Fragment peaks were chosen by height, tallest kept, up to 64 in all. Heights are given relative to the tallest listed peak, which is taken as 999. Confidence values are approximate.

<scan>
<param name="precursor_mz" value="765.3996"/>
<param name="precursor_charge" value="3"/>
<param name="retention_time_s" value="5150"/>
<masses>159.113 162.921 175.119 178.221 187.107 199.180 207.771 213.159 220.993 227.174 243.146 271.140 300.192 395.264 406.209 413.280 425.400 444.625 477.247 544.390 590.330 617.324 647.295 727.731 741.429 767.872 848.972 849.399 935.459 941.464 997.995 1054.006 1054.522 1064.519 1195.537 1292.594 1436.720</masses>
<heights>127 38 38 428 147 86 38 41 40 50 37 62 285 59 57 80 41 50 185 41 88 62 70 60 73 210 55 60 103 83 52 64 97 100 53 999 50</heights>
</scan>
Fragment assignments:
m/z 175.119: y1 +R
m/z 617.324: y5
m/z 935.459: y8 +GNF
m/z 1064.519: y9 +E
m/z 1195.537: y10 +M
m/z 1292.594: y11 +P
m/z 767.872: y12^2+ +K(+114.04)
m/z 849.399: y13^2+ +Y
m/z 941.464: y15^2+ +LA
m/z 997.995: y16^2+ +L
m/z 187.107: b2 +SV
m/z 300.192: b3 +L
m/z 413.280: b4 +L
m/z 395.264: b4-18
m/z 159.113: a2
m/z 199.180: int. LL-28
m/z 213.159: int. VL
m/z 227.174: int. LL
m/z 406.209: int. YK(+114.04)
m/z 477.247: int. AYK(+114.04)
m/z 590.330: int. LAYK(+114.04)
Peptide call: SVLLLAYK(+114.04)PMEGNFEEIAR
Confidence in the match: 0.99
Chemical formula: C103H164N26O31S
Precursor mass error: -0.3 ppm
Explained intensity: 70%
Cleavages seen: 11 of 18
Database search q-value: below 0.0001
Protein match: DNA damage-binding protein 1 (DDB1, Q16531)
Residues: 929-947
Measured neutral mass: 2293.177 Da
Residues whose order the peaks leave open: S1-V2, L5-A6, G12-F14, E15-A18

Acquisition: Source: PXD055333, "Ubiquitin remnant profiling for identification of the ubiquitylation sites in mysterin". The origin of the sample is Homo sapiens. Sample details: strain: HEK293T; material: cells; genotype: mysterin RING finger and ATPase mutant (H4014N/K2426A/K2775A) overexpression; extract: K-ε-GG ubiquitin remnant peptide enrichment. The enzyme used for digestion was trypsin. MS/MS on Orbitrap Fusion Lumos, fragmentation by HCD.